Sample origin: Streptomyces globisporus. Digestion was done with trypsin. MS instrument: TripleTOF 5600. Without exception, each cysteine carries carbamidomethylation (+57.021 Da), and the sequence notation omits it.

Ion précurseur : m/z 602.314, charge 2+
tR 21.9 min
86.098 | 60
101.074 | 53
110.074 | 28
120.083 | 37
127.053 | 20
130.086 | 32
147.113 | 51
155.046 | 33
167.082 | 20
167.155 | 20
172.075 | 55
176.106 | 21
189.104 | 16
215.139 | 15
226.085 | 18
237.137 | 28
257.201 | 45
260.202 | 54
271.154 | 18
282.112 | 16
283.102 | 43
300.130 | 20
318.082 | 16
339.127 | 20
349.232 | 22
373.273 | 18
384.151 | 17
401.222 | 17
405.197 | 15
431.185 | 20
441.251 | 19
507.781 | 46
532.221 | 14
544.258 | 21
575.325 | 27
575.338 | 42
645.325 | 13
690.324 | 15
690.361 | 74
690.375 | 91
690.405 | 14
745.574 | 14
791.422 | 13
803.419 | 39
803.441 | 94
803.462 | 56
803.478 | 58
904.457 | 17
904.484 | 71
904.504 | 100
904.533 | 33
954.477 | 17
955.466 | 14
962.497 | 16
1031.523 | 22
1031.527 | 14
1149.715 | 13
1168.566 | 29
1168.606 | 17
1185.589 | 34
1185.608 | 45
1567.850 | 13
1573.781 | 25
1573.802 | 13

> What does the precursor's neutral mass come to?
The value is 1202.613 Da, the product of (m/z − 1.00728) and 2.

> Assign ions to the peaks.
86.098 is Imm-L/I, 130.086 is y1-NH3, 147.113 is y1, 155.046 is b2-NH3, 172.075 is b2, 260.202 is y2, 283.102 is b3-NH3, 300.130 is b3, 384.151 is b4-NH3, 507.781 is y9-H2O++, 575.338 is y5, 690.361 is y6, 803.441 is y7, 904.504 is y8

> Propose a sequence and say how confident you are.
GNQTLDSDILK (almost certain, 99%)